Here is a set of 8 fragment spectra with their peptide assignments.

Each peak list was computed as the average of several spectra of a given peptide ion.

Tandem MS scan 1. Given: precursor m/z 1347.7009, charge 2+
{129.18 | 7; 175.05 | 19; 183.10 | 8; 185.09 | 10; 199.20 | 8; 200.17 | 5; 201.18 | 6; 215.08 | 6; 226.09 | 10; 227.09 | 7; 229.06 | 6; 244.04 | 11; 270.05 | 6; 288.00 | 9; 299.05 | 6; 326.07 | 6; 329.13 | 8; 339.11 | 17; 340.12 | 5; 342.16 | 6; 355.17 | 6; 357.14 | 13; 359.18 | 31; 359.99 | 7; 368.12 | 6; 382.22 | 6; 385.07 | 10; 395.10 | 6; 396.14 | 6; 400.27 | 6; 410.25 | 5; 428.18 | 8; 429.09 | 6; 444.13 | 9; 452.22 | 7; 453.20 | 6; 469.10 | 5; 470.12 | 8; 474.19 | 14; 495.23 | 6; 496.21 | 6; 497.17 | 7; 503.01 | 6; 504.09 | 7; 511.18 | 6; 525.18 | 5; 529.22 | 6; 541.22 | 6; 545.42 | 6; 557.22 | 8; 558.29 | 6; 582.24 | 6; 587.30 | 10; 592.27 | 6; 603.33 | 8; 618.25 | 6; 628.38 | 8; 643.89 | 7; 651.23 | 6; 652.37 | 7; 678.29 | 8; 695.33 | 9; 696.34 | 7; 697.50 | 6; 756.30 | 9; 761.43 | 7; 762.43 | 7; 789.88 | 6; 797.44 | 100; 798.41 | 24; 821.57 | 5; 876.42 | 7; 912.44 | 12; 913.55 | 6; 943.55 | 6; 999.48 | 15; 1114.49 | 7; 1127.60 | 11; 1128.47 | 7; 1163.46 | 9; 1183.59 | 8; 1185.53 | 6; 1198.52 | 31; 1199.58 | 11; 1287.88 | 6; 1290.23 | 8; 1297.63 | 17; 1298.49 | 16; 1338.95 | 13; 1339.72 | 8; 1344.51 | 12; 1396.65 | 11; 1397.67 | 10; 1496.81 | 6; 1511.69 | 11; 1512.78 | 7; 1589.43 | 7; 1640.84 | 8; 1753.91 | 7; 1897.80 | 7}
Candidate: DKLAEAQNALEDVVAQSDPLLDALR
Conf.: 0.99
Share of listed intensity explained: 56%
Ions assigned:
| m/z | ion |
|---|---|
| 175.05 | y1 +R |
| 288.00 | y2 +L |
| 359.18 | y3 +A |
| 474.19 | y4 +D |
| 587.30 | y5 +L |
| 797.44 | y7 +PL |
| 912.44 | y8 +D |
| 999.48 | y9 +S |
| 1127.60 | y10 +Q |
| 1198.52 | y11 +A |
| 1297.63 | y12 +V |
| 1396.65 | y13 +V |
| 1511.69 | y14 +D |
| 1640.84 | y15 +E |
| 1753.91 | y16 +L |
| 1290.23 | y24^2 |
| 244.04 | b2 +DK |
| 357.14 | b3 +L |
| 428.18 | b4 +A |
| 557.22 | b5 +E |
| 628.38 | b6 +A |
| 756.30 | b7 +Q |
| 1183.59 | b11 |
| 1397.67 | b13 +DV |
| 1496.81 | b14 +V |
| 1897.80 | b18 |
| 270.05 | y2-18 |
| 342.16 | y3-17 |
| 226.09 | b2-18 |
| 339.11 | b3-18 |
| 410.25 | b4-18 |
| 329.13 | a3 |
| 400.27 | a4 |
| 529.22 | a5 |
| 1338.95 | precursor-18^2 |
| 359.99 | y3 M+1 |
| 798.41 | y7 M+1 |
| 1128.47 | y10 M+1 |
| 1199.58 | y11 M+1 |
| 1512.78 | y14 M+1 |

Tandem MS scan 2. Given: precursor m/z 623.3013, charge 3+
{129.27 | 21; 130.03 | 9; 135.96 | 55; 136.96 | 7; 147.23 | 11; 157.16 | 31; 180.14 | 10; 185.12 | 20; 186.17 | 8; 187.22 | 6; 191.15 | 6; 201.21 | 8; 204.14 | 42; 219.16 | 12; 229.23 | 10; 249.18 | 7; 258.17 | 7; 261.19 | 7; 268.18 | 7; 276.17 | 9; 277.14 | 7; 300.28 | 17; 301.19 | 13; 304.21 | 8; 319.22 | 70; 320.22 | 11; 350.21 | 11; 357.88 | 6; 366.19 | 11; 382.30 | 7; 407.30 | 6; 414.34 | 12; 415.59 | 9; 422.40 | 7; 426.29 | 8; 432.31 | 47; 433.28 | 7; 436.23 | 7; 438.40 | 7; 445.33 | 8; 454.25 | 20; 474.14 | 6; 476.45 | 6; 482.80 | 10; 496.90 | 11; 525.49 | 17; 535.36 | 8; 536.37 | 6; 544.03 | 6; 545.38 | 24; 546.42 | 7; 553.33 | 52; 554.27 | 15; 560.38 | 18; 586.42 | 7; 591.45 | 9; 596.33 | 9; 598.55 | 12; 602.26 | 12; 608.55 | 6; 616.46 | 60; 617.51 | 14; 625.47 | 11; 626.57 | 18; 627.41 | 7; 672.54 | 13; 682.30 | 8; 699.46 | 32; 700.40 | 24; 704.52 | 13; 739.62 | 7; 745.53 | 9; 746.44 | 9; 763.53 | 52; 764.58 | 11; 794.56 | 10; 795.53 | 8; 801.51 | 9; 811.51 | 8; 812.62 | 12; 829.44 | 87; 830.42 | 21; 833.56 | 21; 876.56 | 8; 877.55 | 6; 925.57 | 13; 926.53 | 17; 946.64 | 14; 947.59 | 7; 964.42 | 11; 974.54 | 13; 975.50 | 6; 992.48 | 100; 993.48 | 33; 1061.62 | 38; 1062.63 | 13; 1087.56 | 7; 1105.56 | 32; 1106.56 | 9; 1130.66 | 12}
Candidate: DGGSHVFEYLM(+15.99)ALLN(+0.98)GK
Conf.: 0.99
Share of listed intensity explained: 52%
Ions assigned:
| m/z | ion |
|---|---|
| 147.23 | y1 +K |
| 204.14 | y2 +G |
| 319.22 | y3 +N(+0.98) |
| 432.31 | y4 +L |
| 545.38 | y5 +L |
| 616.46 | y6 +A |
| 763.53 | y7 +M(+15.99) |
| 382.30 | y7^2 |
| 876.56 | y8 +L |
| 454.25 | b5 |
| 829.44 | b8 +VFE |
| 992.48 | b9 +Y |
| 496.90 | b9^2 |
| 1105.56 | b10 +L |
| 414.34 | y4-18 |
| 746.44 | y7-17 |
| 436.23 | b5-18 |
| 535.36 | b6-18 |
| 682.30 | b7-18 |
| 1087.56 | b10-18 |
| 426.29 | a5 |
| 553.33 | b6 or b10^2 |
| 135.96 | immonium Y |
| 433.28 | y4 M+1 |
| 546.42 | y5 M+1 |
| 617.51 | y6 M+1 |
| 764.58 | y7 M+1 |
| 830.42 | b8 M+1 |
| 877.55 | y8 M+1 |
| 993.48 | b9 M+1 |
| 1106.56 | b10 M+1 |

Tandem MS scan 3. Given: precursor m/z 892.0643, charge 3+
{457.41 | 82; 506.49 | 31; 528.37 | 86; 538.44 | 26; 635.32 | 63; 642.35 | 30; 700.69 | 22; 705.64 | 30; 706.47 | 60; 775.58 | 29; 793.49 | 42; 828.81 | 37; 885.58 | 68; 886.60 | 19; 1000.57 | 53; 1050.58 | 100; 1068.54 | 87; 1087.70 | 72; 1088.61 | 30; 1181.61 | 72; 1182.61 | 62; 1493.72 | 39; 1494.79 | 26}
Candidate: DRSFEASSSTIGSDM(+15.99)SDIEDAGPVGK
Conf.: 0.90
Share of listed intensity explained: 82%
Ions assigned:
| m/z | ion |
|---|---|
| 457.41 | y5 |
| 528.37 | y6 +A |
| 885.58 | y9 +IED |
| 1000.57 | y10 +D |
| 1087.70 | y11 +S |
| 1493.72 | y15 |
| 635.32 | b5 |
| 706.47 | b6 +A |
| 793.49 | b7 +S |
| 1068.54 | b10 +SST |
| 1181.61 | b11 +I |
| 1050.58 | b10-18 |
| 886.60 | y9 M+1 |
| 1088.61 | y11 M+1 |
| 1182.61 | b11 M+1 |
| 1494.79 | y15 M+1 |

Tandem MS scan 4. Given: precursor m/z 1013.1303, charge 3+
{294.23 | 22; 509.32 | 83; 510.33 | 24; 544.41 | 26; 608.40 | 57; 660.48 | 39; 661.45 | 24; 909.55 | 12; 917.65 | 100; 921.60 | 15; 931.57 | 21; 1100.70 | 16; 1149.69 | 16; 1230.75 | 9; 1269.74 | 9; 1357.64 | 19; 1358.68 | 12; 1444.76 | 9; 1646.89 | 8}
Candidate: ERSPAANAESSEQSSDNQNNTLVVSQM(+15.99)K
Conf.: 0.90
Share of listed intensity explained: 56%
Ions assigned:
| m/z | ion |
|---|---|
| 294.23 | y2 +M(+15.99)K |
| 509.32 | y4 +SQ |
| 608.40 | y5 +V |
| 921.60 | y8 +TLV |
| 1149.69 | y10 +NN |
| 1357.64 | b13 |
| 1444.76 | b14 +S |
| 1646.89 | b16 +SD |
| 909.55 | b9-17 |
| 1100.70 | b21-18^2 or b11 |
| 510.33 | y4 M+1 |
| 1358.68 | b13 M+1 |

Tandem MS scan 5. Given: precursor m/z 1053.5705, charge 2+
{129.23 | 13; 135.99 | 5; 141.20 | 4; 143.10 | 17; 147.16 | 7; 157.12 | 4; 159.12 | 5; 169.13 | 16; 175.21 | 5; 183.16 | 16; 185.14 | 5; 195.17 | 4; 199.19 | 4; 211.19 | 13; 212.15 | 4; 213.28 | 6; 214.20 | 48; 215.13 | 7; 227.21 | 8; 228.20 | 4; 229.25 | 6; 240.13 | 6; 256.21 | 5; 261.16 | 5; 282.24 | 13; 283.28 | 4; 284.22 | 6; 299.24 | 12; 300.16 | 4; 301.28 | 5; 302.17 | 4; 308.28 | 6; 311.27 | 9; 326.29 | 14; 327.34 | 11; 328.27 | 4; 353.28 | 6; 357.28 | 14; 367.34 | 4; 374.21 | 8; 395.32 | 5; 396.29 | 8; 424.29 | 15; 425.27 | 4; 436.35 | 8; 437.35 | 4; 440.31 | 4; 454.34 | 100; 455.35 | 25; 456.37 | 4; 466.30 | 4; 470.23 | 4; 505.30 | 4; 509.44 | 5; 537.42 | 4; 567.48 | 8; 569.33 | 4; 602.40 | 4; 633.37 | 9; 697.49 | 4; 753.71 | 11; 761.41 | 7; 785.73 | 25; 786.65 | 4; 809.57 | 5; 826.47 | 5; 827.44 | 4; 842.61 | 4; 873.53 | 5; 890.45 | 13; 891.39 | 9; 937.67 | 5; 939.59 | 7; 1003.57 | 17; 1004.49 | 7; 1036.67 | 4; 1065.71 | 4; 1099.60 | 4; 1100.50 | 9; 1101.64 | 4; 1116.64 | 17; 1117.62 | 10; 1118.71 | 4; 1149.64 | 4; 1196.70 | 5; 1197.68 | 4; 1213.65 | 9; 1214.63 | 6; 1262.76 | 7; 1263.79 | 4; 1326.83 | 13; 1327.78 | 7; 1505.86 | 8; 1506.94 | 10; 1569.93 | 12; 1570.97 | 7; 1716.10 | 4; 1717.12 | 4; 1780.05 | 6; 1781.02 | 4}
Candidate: AAALPLPEM(+15.99)MQQEIIPPLK
Conf.: 0.95
Share of listed intensity explained: 44%
Ions assigned:
| m/z | ion |
|---|---|
| 147.16 | y1 +K |
| 357.28 | y3 +PL |
| 454.34 | y4 +P |
| 567.48 | y5 +I |
| 809.57 | y7 +EI |
| 937.67 | y8 +Q |
| 1065.71 | y9 +Q |
| 1196.70 | y10 +M |
| 1569.93 | y13 +PEM(+15.99) |
| 785.73 | y13^2 |
| 1780.05 | y15 +PL |
| 890.45 | y15^2 |
| 143.10 | b2 +AA |
| 214.20 | b3 +A |
| 424.29 | b5 +LP |
| 537.42 | b6 +L |
| 129.23 | y1-18 |
| 436.35 | y4-18 |
| 299.24 | a4 |
| 396.29 | a5 |
| 509.44 | a6 |
| 425.27 | b5 M+1 |
| 455.35 | y4 M+1 |
| 1197.68 | y10 M+1 |
| 1570.97 | y13 M+1 |
| 1781.02 | y15 M+1 |

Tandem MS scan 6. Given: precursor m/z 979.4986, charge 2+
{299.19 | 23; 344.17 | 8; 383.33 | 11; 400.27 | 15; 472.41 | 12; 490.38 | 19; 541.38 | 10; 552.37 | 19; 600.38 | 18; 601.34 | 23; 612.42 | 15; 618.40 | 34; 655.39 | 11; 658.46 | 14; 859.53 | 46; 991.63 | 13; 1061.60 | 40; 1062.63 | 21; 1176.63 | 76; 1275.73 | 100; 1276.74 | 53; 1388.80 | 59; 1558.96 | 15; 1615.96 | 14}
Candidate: AAEAGGLIVDAMAGIQDDLK
Conf.: 0.90
Share of listed intensity explained: 86%
Ions assigned:
| m/z | ion |
|---|---|
| 490.38 | y4 |
| 618.40 | y5 +Q |
| 859.53 | y8 +AGI |
| 1061.60 | y10 +AM |
| 1176.63 | y11 +D |
| 1275.73 | y12 +V |
| 1388.80 | y13 +I |
| 1558.96 | y15 +GL |
| 1615.96 | y16 +G |
| 400.27 | b5 |
| 472.41 | y4-18 |
| 600.38 | y5-18 |
| 601.34 | y5-17 |
| 552.37 | b7-18 |
| 655.39 | a8 |
| 1062.63 | y10 M+1 |
| 1276.74 | y12 M+1 |

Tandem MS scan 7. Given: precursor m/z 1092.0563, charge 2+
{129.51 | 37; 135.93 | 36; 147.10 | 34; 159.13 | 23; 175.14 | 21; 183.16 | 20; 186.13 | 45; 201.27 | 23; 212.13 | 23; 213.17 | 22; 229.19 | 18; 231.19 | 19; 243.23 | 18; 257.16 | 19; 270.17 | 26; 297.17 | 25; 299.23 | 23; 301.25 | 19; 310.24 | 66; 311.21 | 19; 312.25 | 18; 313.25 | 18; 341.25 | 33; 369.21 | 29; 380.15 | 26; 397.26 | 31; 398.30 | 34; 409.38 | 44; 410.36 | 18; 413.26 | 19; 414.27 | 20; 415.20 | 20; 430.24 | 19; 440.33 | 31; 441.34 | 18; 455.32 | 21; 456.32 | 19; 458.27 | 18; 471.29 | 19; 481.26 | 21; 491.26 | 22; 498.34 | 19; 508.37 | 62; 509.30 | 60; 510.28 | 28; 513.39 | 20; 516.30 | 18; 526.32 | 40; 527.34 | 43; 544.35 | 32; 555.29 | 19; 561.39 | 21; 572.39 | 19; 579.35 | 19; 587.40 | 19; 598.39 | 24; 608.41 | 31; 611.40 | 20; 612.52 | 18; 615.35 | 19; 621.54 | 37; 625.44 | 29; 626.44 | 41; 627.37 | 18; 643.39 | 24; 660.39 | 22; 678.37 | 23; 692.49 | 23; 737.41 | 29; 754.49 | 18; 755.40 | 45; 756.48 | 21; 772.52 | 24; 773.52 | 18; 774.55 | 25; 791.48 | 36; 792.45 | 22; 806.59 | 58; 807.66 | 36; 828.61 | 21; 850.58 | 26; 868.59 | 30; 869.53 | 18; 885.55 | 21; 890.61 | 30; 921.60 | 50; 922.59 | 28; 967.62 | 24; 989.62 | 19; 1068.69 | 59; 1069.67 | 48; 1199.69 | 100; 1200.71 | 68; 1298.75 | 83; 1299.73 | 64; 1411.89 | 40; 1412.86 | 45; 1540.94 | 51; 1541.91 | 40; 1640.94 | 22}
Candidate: ANAGTEVEIVMFDGQIVVYK
Conf.: 0.99
Share of listed intensity explained: 54%
Ions assigned:
| m/z | ion |
|---|---|
| 147.10 | y1 +K |
| 310.24 | y2 +Y |
| 409.38 | y3 +V |
| 508.37 | y4 +V |
| 621.54 | y5 +I |
| 806.59 | y7 +GQ |
| 921.60 | y8 +D |
| 1068.69 | y9 +F |
| 1199.69 | y10 +M |
| 1298.75 | y11 +V |
| 1411.89 | y12 +I |
| 1540.94 | y13 +E |
| 186.13 | b2 +AN |
| 257.16 | b3 +A |
| 544.35 | b6 +GTE |
| 643.39 | b7 +V |
| 772.52 | b8 +E |
| 885.55 | b9 +I |
| 297.17 | b4-17 |
| 397.26 | b5-18 |
| 398.30 | b5-17 |
| 526.32 | b6-18 |
| 527.34 | b6-17 |
| 625.44 | b7-18 |
| 626.44 | b7-17 |
| 754.49 | b8-18 |
| 755.40 | b8-17 |
| 868.59 | b9-17 |
| 967.62 | b10-17 |
| 229.19 | a3 |
| 516.30 | a6 |
| 615.35 | a7 |
| 627.37 | b7-17 M+1 |
| 756.48 | b8-17 M+1 |
| 807.66 | y7 M+1 |
| 869.53 | b9-17 M+1 |
| 922.59 | y8 M+1 |
| 1069.67 | y9 M+1 |
| 1200.71 | y10 M+1 |
| 1299.73 | y11 M+1 |
| 1541.91 | y13 M+1 |

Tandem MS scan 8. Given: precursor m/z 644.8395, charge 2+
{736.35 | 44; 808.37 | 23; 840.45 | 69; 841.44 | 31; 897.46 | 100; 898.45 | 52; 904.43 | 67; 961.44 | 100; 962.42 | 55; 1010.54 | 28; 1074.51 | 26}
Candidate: DVLGPAM(+15.99)FPGLR
Conf.: 0.90
Share of listed intensity explained: 49%
Ions assigned:
| m/z | ion |
|---|---|
| 736.35 | y6 |
| 904.43 | y8 +PA |
| 961.44 | y9 +G |
| 1074.51 | y10 +L |
| 962.42 | y9 M+1 |

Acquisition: organism=Zea mays. Fragmentation | HCD. Fragment tolerance: 0.5 m/z.